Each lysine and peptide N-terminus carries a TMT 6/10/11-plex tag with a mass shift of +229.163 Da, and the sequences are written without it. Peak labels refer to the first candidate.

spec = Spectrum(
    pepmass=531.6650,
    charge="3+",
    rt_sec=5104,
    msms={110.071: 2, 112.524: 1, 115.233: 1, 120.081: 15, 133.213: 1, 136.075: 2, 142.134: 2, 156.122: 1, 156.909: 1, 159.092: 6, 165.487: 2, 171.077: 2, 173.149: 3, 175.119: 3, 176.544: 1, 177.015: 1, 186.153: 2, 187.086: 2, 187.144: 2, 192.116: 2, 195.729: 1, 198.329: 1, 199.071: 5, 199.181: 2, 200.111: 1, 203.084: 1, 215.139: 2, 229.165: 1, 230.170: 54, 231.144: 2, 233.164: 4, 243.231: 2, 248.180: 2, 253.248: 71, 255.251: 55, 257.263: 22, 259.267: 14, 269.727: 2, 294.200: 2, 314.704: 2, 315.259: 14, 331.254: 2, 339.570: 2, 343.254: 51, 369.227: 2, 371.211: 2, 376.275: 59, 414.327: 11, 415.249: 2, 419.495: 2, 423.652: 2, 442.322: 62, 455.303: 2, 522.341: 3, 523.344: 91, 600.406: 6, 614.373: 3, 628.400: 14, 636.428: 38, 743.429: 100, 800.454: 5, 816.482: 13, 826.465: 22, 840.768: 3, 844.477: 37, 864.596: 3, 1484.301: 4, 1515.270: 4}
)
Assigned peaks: 376.275 y1 +K, 523.344 y2 +F, 636.428 y3 +I, 343.254 b1 +L, 442.322 b2 +V, 628.400 b3 +W, 743.429 b4 +D, 844.477 b5 +T, 826.465 b5-H2O, 315.259 a1, 414.327 a2, 600.406 a3, 816.482 a5, 187.144 int. TI-CO, 215.139 int. TI, 120.081 F immonium, 159.092 W immonium, 230.170 intact tag
ID: LVWDTIIFK, probability 99%
Mods: only the fixed ones
Calculated monoisotopic mass: 1591.9743 Da
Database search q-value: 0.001
Precursor neutral mass: 1591.973 Da
Order not fixed by the main ion series: none

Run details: This one is from Lathyrus oleraceus subsp. oleraceus. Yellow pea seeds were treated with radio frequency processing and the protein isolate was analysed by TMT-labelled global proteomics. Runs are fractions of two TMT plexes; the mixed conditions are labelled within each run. Conditions of this sample: material: seed protein isolate. The digestion used trypsin. The spectra were recorded on Q Exactive.